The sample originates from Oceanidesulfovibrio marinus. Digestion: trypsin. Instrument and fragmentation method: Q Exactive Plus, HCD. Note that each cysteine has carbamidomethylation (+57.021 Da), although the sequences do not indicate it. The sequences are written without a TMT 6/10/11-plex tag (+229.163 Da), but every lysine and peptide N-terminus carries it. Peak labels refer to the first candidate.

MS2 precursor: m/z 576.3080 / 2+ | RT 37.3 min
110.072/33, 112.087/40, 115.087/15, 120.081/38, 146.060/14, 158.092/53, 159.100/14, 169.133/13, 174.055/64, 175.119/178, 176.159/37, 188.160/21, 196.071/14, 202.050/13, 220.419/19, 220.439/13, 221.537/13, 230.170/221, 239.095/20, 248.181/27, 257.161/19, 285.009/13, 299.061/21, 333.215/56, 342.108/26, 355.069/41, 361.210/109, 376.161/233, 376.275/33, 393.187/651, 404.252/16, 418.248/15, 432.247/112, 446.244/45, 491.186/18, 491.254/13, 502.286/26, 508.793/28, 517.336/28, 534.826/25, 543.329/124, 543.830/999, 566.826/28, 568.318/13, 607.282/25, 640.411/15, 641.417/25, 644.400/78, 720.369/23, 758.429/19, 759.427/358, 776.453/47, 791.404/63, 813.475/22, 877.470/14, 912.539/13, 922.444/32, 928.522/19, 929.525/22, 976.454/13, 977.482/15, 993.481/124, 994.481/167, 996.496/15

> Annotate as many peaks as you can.
393.187 y2
759.427 b5
376.161 y2-NH3
230.170 cleaved tag
175.119 y1
432.247 b2
361.210 b1
644.400 b4
791.404 y6
333.215 a1
158.092 y1-NH3
112.087 Imm-R-NH3
517.336 a3
607.282 y4
720.369 y5
491.186 y3-NH3
404.252 a2

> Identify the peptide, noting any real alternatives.
MAIVDW(+31.99)R
Probability correct: 0.90
Not ruled out: none

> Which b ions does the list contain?
b1, b2, b4 and b5.

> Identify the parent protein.
Iron-containing alcohol dehydrogenase (DQK91_21595, A0A6P1Z9T4), residues 165 to 171.